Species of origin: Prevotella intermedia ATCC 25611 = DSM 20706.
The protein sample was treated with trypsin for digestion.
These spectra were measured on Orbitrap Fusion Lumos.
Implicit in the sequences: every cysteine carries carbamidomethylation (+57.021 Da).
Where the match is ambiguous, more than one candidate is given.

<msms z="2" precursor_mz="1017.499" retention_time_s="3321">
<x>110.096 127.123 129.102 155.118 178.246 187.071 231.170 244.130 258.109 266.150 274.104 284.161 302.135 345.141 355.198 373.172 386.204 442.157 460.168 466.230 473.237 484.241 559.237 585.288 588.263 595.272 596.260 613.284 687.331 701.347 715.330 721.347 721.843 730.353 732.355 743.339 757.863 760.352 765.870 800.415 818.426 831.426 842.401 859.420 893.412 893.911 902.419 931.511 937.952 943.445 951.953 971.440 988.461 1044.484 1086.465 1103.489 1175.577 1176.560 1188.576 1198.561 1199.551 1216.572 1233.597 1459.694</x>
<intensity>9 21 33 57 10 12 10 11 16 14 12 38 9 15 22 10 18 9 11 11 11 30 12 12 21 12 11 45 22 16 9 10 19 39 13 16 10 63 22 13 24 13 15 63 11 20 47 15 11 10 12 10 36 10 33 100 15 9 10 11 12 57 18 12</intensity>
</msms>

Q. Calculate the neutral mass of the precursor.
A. 2032.983 Da [(m/z − 1.00728) × 2].

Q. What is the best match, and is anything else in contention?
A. (+26.02)-KEAEEFVEDIKDAASDVL
ID confidence: 90%

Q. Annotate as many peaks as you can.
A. 127.12 a1; 155.12 b1; 187.07 internal-DA; 231.17 y2; 244.13 internal-KD; 258.11 internal-DAA; 266.15 b2-H2O; 274.10 internal-ASD; 284.16 b2; 302.14 internal-SDV; 345.14 internal-DAAS; 355.20 b3; 373.17 internal-ASDV; 386.20 internal-KDAA; 466.23 b4-H2O; 484.24 b4; 585.29 a5; 595.27 b5-H2O; 596.26 b5-NH3; 613.28 b5; 721.35 b12-H2O²⁺; 721.84 b12-NH3²⁺; 730.35 b12²⁺; 732.36 a6; 760.35 b6; 765.87 b13²⁺; 800.42 y8-H2O; 818.43 y8; 831.43 a7; 842.40 b7-NH3; 859.42 b7; 893.41 b16-H2O²⁺; 893.91 b16-NH3²⁺; 902.42 b16²⁺; 931.51 y9; 943.45 b17-NH3²⁺; 951.95 b17²⁺; 971.44 b8-NH3; 988.46 b8; 1086.47 b9-NH3; 1103.49 b9; 1175.58 y11; 1188.58 a10; 1198.56 b10-H2O; 1199.55 b10-NH3; 1216.57 b10; 1459.69 b12

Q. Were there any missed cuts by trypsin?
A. 2 skipped, after K1 and K11.

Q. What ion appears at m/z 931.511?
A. m/z: 931.511 | Ion: y9 | Description: the last 9 residues (IKDAASDVL), charge 1+